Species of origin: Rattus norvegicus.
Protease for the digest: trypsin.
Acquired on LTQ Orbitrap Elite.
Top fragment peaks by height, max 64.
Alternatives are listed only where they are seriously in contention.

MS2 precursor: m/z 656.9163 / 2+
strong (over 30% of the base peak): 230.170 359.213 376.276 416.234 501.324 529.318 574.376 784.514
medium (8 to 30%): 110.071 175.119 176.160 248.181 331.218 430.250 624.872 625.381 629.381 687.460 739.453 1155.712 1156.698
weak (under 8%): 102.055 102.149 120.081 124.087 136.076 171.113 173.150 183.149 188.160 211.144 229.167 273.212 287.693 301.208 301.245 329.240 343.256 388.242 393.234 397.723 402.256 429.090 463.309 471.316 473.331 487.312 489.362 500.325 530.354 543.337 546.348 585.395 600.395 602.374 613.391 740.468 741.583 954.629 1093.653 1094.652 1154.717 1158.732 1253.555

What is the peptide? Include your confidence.
(+229.16)-EGIPLPTK(+229.16)
Reliability: 0.99

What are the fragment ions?
102.055,E immonium
171.113,int. GI
183.149,int. IP-28
211.144,int. IP
230.170,cleaved tag
331.218,a1
359.213,b1
376.276,y1
388.242,a2
416.234,b2
501.324,a3
529.318,b3
574.376,y3
687.460,y4
739.453,b5
784.514,y5

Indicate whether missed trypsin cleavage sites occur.
Count: 0.

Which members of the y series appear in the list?
y1, y3, y4 and y5.

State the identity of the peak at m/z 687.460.
At m/z 687.460: y4, corresponding to the last 4 residues (LPTK), charge 1+.

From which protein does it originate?
Large ribosomal subunit protein uL11m (Mrpl11, Q5XIE3), residues 62 to 69.